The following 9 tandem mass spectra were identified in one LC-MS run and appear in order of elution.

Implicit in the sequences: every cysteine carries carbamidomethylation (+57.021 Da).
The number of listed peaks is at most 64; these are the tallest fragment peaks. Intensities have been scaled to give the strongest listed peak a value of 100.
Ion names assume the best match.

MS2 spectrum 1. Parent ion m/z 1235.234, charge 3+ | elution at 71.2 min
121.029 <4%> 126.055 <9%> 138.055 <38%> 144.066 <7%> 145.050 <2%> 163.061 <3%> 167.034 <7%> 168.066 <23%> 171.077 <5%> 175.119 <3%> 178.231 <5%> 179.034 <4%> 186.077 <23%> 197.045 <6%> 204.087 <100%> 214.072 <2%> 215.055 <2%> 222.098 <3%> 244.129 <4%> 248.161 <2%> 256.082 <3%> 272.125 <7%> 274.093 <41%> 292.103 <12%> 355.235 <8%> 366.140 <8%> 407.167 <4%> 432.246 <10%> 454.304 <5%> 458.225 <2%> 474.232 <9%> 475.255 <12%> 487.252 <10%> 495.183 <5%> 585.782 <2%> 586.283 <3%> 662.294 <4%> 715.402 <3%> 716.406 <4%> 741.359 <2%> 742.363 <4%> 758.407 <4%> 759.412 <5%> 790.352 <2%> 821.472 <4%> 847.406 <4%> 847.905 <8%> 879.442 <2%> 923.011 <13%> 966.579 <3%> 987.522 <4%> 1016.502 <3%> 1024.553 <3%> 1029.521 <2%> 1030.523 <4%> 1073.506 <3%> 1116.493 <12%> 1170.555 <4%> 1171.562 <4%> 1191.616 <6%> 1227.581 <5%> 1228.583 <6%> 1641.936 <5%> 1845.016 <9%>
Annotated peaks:
  204.087 oxonium HexNAc
  138.055 oxonium HexNAc fragment
  168.066 oxonium HexNAc-2H2O
  186.077 oxonium HexNAc-H2O
  923.011 Y1 2+
  1845.016 Y1
  366.140 oxonium HexHexNAc
  355.235 b3
  144.066 oxonium HexNAc fragment
  454.304 b4
  1641.936 Y0
  821.472 Y0 2+
  966.579 b8
  1024.553 Y2 2+
  248.161 y2
Putative IDs:
1. LLQVVYLHSNNITK carrying about 2061 Da of N-glycan of unsettled composition, taking the precursor as the M+1 isotope peak (prob. 90%)

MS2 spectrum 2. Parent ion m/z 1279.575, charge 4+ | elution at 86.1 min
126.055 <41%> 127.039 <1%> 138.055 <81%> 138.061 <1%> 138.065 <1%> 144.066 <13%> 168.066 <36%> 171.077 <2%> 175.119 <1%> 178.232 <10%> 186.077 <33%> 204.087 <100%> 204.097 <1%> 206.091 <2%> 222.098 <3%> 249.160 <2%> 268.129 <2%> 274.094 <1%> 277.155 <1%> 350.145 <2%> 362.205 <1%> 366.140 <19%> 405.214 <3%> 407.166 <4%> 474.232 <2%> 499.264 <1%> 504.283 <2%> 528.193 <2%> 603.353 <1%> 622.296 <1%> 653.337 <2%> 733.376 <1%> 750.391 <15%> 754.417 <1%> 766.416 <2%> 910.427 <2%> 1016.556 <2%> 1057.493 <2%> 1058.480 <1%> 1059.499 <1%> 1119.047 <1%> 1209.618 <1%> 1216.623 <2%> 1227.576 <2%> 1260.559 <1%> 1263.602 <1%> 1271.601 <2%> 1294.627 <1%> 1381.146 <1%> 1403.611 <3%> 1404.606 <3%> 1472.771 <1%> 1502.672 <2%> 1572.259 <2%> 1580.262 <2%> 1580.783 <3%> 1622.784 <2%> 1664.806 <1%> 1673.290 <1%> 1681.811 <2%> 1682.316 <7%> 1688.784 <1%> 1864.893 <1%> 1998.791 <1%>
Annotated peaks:
  204.087 oxonium HexNAc
  138.055 oxonium HexNAc fragment
  168.066 oxonium HexNAc-2H2O
  186.077 oxonium HexNAc-H2O
  366.140 oxonium HexHexNAc
  750.391 y7
  144.066 oxonium HexNAc fragment
  1682.316 Y1 2+ 13C
  405.214 b3
  1404.606 y13 13C
  1403.611 y13
  504.283 b4
  1057.493 y9
  653.337 y6
  1502.672 y14
  910.427 y8
  1681.811 Y1 2+
  1016.556 b8
  528.193 oxonium Hex2HexNAc
  249.160 a2
  1580.262 Y0 2+
  766.416 b6
  499.264 y4
  1688.784 y16
  277.155 b2
  362.205 y3
  603.353 b5
Putative IDs:
1. YIQVVYLHNNNISVVGSSDFCPPGHNTK carrying about 1956 Da of N-glycan of unsettled composition (prob. 90%)

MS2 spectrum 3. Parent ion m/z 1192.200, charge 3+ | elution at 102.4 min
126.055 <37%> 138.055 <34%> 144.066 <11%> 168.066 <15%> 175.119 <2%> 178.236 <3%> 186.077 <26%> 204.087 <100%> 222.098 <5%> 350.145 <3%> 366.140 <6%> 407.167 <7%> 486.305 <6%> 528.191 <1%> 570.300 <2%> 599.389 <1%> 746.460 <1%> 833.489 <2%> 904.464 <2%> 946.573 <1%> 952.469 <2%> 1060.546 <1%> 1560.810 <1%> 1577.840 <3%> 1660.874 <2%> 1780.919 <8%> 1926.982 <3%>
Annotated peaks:
  204.087 oxonium HexNAc
  138.055 oxonium HexNAc fragment
  186.077 oxonium HexNAc-H2O
  168.066 oxonium HexNAc-2H2O
  144.066 oxonium HexNAc fragment
  1780.919 Y1
  366.140 oxonium HexHexNAc
  486.305 y4
  1577.840 Y0
  1926.982 Y1+Fuc
  175.119 y1
  833.489 y7
  599.389 y5
  946.573 y8
  746.460 y6
  528.191 oxonium Hex2HexNAc
Putative IDs:
1. MIENGSLSFLPTLR, glycosylated (about 1997 Da of glycan, composition uncertain) (prob. 90%)

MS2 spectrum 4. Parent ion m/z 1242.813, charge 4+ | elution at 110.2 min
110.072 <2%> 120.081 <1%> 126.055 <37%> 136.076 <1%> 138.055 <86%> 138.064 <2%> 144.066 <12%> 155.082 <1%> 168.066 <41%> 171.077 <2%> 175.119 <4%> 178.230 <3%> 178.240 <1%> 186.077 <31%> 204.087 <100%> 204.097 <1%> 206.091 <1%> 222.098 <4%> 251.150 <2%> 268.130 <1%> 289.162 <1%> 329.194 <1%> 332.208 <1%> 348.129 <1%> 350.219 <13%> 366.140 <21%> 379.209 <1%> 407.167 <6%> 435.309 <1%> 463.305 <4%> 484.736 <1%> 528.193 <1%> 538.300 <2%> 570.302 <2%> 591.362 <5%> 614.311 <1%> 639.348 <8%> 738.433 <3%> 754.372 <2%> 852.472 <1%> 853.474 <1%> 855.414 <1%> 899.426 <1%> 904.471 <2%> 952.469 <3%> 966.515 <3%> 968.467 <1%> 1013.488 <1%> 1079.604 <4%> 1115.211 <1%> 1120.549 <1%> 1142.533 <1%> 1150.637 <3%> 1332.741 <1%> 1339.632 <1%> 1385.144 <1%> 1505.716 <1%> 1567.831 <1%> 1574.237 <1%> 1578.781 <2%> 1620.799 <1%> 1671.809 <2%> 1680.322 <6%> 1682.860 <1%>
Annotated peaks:
  204.087 oxonium HexNAc
  138.055 oxonium HexNAc fragment
  168.066 oxonium HexNAc-2H2O
  186.077 oxonium HexNAc-H2O
  366.140 oxonium HexHexNAc
  350.219 b3
  144.066 oxonium HexNAc fragment
  639.348 y5
  1680.322 Y1 2+
  591.362 b5
  463.305 b4
  1079.604 b9
  175.119 y1
  966.515 b8
  738.433 b6
  1150.637 b10
  1578.781 Y0 2+
  251.150 int. IH
  110.072 immonium H
  754.372 y6
  538.300 y4
  379.209 int. HLQ
  853.474 b7 13C
  136.076 immonium Y
  435.309 a4
  1120.549 Y1 3+
  1332.741 b12-H2O
  852.472 b7
  120.081 immonium F
  528.193 oxonium Hex2HexNAc
  332.208 b3-H2O
Putative IDs:
1. VIHLQFNNIASITDDTFCKANDTSYIR plus an N-glycan near 1810 Da; its composition is open, taking the precursor as the M+2 isotope peak (prob. 90%)

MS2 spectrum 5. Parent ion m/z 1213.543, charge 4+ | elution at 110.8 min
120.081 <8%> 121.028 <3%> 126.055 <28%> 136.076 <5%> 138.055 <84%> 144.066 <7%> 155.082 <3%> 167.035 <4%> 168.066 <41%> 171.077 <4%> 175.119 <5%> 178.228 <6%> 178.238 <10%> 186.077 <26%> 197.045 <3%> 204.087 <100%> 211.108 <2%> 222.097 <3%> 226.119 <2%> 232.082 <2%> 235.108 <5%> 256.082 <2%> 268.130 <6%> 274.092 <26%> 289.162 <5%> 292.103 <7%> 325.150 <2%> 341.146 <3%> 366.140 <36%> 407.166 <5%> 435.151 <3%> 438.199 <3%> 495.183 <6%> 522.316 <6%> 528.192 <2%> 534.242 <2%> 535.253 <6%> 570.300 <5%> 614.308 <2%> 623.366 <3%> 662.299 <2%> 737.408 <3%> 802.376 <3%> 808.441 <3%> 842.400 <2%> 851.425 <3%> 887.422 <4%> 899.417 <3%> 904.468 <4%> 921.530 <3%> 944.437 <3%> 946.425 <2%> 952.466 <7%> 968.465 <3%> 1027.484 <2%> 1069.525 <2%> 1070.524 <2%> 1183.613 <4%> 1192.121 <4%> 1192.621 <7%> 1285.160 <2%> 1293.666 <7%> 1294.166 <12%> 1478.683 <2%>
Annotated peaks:
  204.087 oxonium HexNAc
  138.055 oxonium HexNAc fragment
  168.066 oxonium HexNAc-2H2O
  366.140 oxonium HexHexNAc
  186.077 oxonium HexNAc-H2O
  1294.166 Y1 2+ 13C
  120.081 immonium F
  144.066 oxonium HexNAc fragment
  1192.621 Y0 2+ 13C
  1293.666 Y1 2+
  522.316 y4
  175.119 y1
  235.108 int. SF
  1192.121 Y0 2+
  808.441 y7
  623.366 y5
  921.530 y8
  737.408 y6
  528.192 oxonium Hex2HexNAc
Putative IDs:
1. LGLSFNSISAVDNGSLANTPHLR with an N-glycan of about 2467 Da, composition not settled, taking the precursor as the M+1 isotope peak (prob. 90%)

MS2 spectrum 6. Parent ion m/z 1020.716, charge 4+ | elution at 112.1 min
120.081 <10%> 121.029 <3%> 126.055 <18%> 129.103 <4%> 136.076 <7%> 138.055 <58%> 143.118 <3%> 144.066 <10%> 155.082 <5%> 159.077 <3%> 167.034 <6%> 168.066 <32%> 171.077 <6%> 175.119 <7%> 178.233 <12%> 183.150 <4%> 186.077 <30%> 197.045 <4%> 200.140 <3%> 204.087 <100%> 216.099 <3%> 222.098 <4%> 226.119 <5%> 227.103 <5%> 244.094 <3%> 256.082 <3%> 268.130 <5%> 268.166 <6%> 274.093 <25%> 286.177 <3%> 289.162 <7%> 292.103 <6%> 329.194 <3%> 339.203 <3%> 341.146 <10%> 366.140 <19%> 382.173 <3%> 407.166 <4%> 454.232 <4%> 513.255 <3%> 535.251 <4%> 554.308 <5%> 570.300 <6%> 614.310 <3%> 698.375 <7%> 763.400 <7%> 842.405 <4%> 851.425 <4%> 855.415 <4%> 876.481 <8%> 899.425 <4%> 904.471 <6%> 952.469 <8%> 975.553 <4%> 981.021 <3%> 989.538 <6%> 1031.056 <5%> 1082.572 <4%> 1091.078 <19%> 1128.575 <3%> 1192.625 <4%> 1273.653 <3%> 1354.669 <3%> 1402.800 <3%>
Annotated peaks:
  204.087 oxonium HexNAc
  138.055 oxonium HexNAc fragment
  168.066 oxonium HexNAc-2H2O
  186.077 oxonium HexNAc-H2O
  366.140 oxonium HexHexNAc
  1091.078 Y1 2+
  120.081 immonium F
  144.066 oxonium HexNAc fragment
  876.481 y7
  289.162 y2
  175.119 y1
  763.400 y6
  989.538 Y0 2+
  1192.625 Y2 2+
  975.553 y8
  1354.669 Y4 2+
  1402.800 y12
  513.255 y4
  1273.653 Y3 2+
Putative IDs:
1. NSFNISNLLVLHLSHNR plus an N-glycan near 2102 Da; its composition is open (prob. 90%)

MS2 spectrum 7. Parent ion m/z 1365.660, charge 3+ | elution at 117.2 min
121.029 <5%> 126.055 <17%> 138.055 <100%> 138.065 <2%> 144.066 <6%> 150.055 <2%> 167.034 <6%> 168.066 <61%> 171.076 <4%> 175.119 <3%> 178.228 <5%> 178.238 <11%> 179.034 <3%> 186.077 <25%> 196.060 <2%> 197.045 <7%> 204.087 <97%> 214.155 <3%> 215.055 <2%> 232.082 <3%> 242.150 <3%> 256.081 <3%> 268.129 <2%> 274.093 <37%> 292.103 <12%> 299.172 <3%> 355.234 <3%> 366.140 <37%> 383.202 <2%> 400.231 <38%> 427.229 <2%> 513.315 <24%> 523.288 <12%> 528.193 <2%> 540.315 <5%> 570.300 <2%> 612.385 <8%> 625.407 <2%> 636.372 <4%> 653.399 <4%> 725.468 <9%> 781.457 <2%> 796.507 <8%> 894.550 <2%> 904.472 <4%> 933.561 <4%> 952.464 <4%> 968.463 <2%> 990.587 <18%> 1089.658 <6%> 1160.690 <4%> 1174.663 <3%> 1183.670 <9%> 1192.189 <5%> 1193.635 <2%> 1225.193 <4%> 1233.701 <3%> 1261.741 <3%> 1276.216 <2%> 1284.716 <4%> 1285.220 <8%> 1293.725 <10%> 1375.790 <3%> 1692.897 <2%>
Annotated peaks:
  138.055 oxonium HexNAc fragment
  204.087 oxonium HexNAc
  168.066 oxonium HexNAc-2H2O
  400.231 y4
  366.140 oxonium HexHexNAc
  274.093 oxonium NeuAc-H2O
  186.077 oxonium HexNAc-H2O
  513.315 y5
  990.587 y10
  523.288 b5-NH3
  292.103 oxonium NeuAc
  1293.725 Y1 2+
  725.468 y7
  796.507 y8
  612.385 y6
  144.066 oxonium HexNAc fragment
  1089.658 y11
  540.315 b5
  1192.189 Y0 2+
  653.399 b6
  636.372 b6-NH3
  933.561 y9
  1160.690 y12
  242.150 b2
  299.172 int. INA
  175.119 y1
  1375.790 y14
  214.155 a2
  355.234 b3
  1261.741 y13
  427.229 int. NALQ
  781.457 b7
  625.407 a6
  383.202 y4-NH3
  894.550 b8
  528.193 oxonium Hex2HexNAc
Putative IDs:
1. QLINALQIN(+1710.60)NTAVGHALVLPAGR selected as M+1 (prob. 90%)
Modifications: an N-glycan of composition HexNAc3Hex5NeuAc1 on N9
Matched intensity: 82%
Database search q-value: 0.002
Protein's organism: Homo sapiens

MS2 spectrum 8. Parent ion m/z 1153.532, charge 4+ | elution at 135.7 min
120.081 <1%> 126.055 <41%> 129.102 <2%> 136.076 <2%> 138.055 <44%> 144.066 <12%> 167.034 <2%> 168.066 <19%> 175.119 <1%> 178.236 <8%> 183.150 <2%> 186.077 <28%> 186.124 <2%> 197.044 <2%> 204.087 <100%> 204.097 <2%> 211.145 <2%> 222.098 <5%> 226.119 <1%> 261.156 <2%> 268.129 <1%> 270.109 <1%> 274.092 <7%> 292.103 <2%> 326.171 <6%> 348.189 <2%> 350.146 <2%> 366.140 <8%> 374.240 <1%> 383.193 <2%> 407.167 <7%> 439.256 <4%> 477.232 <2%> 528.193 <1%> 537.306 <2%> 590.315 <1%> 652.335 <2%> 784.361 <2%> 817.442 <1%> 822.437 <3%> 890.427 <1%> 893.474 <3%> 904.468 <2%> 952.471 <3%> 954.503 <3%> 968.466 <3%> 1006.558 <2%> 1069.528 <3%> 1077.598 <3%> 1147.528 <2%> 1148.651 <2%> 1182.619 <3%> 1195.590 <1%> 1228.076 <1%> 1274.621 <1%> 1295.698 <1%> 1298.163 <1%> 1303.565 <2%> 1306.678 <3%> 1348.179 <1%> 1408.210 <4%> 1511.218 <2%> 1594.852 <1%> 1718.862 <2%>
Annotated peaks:
  204.087 oxonium HexNAc
  138.055 oxonium HexNAc fragment
  186.077 oxonium HexNAc-H2O
  168.066 oxonium HexNAc-2H2O
  144.066 oxonium HexNAc fragment
  366.140 oxonium HexHexNAc
  1408.210 Y1 2+
  954.503 y8
  1306.678 Y0 2+
  1182.619 y10
  1069.528 y9
  477.232 y4
  348.189 y3
  129.102 y1-H2O
  1295.698 y11
  890.427 b8
  590.315 y5
  1594.852 y13
  120.081 immonium F
  817.442 y7
  528.193 oxonium Hex2HexNAc
Putative IDs:
1. AFENVTDLQWLILDHNLLENSK carrying about 1997 Da of N-glycan of unsettled composition, taking the precursor as the M+2 isotope peak (prob. 90%)

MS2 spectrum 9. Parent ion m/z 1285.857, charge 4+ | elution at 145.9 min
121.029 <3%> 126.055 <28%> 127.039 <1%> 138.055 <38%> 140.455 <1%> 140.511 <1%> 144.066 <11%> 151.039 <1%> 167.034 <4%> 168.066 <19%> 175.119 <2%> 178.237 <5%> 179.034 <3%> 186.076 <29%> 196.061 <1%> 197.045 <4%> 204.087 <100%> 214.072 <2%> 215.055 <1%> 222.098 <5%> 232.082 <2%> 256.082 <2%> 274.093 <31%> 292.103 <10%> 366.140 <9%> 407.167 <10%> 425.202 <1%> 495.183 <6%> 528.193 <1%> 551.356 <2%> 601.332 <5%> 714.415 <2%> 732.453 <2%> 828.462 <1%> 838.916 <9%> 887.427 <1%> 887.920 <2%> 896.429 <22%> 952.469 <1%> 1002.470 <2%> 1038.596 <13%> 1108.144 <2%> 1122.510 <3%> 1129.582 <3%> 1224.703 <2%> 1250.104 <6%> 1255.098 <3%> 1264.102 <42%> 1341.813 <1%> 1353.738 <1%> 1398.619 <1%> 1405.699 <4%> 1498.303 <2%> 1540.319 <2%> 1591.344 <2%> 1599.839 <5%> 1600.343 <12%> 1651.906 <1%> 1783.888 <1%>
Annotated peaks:
  204.087 oxonium HexNAc
  138.055 oxonium HexNAc fragment
  186.076 oxonium HexNAc-H2O
  168.066 oxonium HexNAc-2H2O
  1038.596 y9
  1600.343 Y1 2+ 13C
  144.066 oxonium HexNAc fragment
  366.140 oxonium HexHexNAc
  601.332 y5
  1599.839 Y1 2+
  1498.303 Y0 2+
  175.119 y1
  714.415 y6
  1224.703 y11
  828.462 y7
  1353.738 y12
  1651.906 y15
  528.193 oxonium Hex2HexNAc
Putative IDs:
1. LNNLTFLYLDHNALESVPLNLPESLR plus an N-glycan near 2143 Da; its composition is open, taking the precursor as the M+2 isotope peak (prob. 90%)

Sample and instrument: Species sampled: Homo sapiens. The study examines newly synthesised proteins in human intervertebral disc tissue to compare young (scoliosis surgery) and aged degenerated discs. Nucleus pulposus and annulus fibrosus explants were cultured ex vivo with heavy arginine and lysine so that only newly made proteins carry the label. Conditions of this sample: material: annulus fibrosus; clinical group: adolescent idiopathic scoliosis (young, non-degenerated); treatment: ex vivo explant culture with heavy arginine and lysine in hypoxia (1% oxygen); time: 7 days; medium: arginine- and lysine-free alpha-MEM with 10% dialysed FBS, Arg6 and Lys4. The proteins had been digested by trypsin. The spectra come from Orbitrap Fusion Lumos, and fragmentation was by HCD.